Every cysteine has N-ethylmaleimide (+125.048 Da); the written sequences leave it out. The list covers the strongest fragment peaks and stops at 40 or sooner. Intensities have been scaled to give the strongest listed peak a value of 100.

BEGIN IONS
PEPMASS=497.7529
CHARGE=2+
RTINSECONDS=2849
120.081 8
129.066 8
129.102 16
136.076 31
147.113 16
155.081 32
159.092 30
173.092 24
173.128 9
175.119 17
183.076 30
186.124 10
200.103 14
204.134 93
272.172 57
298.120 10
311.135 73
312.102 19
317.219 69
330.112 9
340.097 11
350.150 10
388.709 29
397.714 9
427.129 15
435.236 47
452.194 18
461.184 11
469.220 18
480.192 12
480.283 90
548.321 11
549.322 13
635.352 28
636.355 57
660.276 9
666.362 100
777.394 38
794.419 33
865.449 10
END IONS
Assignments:
| m/z | ion |
|---|---|
| 129.102 | y1-H2O |
| 136.076 | Imm-Y |
| 147.113 | y1 |
| 159.092 | Imm-W |
| 173.092 | a2 |
| 183.076 | b2-H2O |
| 186.124 | y2-H2O |
| 200.103 | int(AQ) |
| 204.134 | y2 |
| 311.135 | b3-H2O |
| 317.219 | y3 |
| 350.150 | int(WY) |
| 397.714 | y6++ |
| 480.283 | y4 |
| 660.276 | b5-H2O |
| 666.362 | y5 |
| 777.394 | y6-NH3 |
| 794.419 | y6 |
| 865.449 | y7 |
Putative IDs:
1. EAQWYLGK	99%
Modifications: none
Molecular formula: C47H67N11O13
Theoretical neutral mass: 993.4920 Da
Backbone bonds with an ion: 7 of 7
Measured neutral mass: 993.491 Da

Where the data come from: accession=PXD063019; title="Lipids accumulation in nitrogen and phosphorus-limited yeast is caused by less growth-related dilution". The study's record names Yarrowia lipolytica and Rhodotorula toruloides. Experimental condition: strain: IFO0880; material: cells; method: label-free data-dependent acquisition, Orbitrap Fusion Lumos. The enzyme used for digestion was trypsin. Acquired with HCD fragmentation.